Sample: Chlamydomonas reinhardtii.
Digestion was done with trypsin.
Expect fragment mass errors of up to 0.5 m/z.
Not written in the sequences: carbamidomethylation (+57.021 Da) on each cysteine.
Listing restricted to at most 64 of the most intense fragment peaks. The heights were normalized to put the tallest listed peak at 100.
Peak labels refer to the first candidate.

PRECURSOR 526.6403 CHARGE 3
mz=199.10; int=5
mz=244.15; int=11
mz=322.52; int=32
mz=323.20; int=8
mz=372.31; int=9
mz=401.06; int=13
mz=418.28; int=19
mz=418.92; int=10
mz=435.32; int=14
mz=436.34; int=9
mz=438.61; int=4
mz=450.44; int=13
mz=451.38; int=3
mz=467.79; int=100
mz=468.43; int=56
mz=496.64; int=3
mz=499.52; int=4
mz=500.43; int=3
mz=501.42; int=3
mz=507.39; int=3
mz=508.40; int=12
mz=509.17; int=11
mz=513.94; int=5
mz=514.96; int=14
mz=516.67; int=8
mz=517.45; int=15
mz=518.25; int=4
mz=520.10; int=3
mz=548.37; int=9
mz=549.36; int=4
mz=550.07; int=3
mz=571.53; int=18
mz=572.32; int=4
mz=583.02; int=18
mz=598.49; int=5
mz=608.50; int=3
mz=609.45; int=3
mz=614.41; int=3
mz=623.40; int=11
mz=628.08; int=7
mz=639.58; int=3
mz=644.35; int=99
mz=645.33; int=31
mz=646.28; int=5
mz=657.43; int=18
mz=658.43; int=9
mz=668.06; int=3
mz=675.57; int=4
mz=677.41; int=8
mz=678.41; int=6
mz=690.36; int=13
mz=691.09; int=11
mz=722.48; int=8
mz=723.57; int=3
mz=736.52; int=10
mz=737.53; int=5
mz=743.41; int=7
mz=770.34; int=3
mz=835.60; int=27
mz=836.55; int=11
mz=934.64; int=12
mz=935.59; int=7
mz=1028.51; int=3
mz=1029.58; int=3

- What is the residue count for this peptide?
  Residues: 15.

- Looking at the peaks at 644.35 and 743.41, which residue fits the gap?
  gap=99.06; residue=valine (V); residue mass=99.07

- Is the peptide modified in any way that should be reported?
  No modifications to list.

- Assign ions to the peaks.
  244.15,y2
644.35,y6
322.52,y6 2+
743.41,y7
372.31,y7 2+
550.07,y10 2+
598.49,y11 2+
690.36,y13 2+
199.10,b2
609.45,b6
722.48,b7
835.60,b8
418.28,b8 2+
934.64,b9
467.79,b9 2+
668.06,b13 2+
645.33,y6 isotope
723.57,b7 isotope
836.55,b8 isotope
935.59,b9 isotope

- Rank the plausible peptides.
  VVLAPELLVPSTDPK
How sure: confident
Close rivals: none found